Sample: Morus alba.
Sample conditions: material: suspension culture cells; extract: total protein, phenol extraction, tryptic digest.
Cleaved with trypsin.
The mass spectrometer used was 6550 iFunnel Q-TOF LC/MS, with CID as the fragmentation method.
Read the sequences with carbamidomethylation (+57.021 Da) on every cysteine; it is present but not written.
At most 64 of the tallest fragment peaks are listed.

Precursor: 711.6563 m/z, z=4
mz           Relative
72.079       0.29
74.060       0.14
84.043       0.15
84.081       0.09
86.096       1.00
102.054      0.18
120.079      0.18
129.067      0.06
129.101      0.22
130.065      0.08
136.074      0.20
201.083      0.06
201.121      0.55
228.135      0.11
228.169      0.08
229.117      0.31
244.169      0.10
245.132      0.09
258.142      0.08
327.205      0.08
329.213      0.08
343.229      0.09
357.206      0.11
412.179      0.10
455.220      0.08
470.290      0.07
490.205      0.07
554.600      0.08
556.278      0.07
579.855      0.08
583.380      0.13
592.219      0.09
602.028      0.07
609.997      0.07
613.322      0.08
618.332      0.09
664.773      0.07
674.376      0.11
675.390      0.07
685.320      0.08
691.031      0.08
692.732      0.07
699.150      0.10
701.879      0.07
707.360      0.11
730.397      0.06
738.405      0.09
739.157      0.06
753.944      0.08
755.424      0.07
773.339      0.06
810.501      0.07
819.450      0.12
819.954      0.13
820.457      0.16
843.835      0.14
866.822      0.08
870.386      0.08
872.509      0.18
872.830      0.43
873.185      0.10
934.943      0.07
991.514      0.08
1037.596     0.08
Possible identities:
#1 DLSNLVKPEDIITSEHLVTLLAVVPK | 90%
Mods: none; Elemental formula: C129H219N31O40; Monoisotopic mass: 2842.6056 Da; Precursor mass error: -3.3 ppm; Intensity explained: 45%; Cleavages seen: 8 of 25; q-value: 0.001; Precursor neutral mass: 2842.596 Da
Assignments: immonium V (72.08), y1²⁺ (74.06), immonium E-H2O (84.04), immonium K-NH3 (84.08), immonium L/I (86.10), immonium E (102.05), y1-H2O (129.10), a2 (201.12), b2 (229.12), y2 (244.17), y3 (343.23), b4-H2O (412.18), b10²⁺ (556.28), y14²⁺ (753.94), y15²⁺ (810.50), y24³⁺ (872.51), y19²⁺ (1037.60)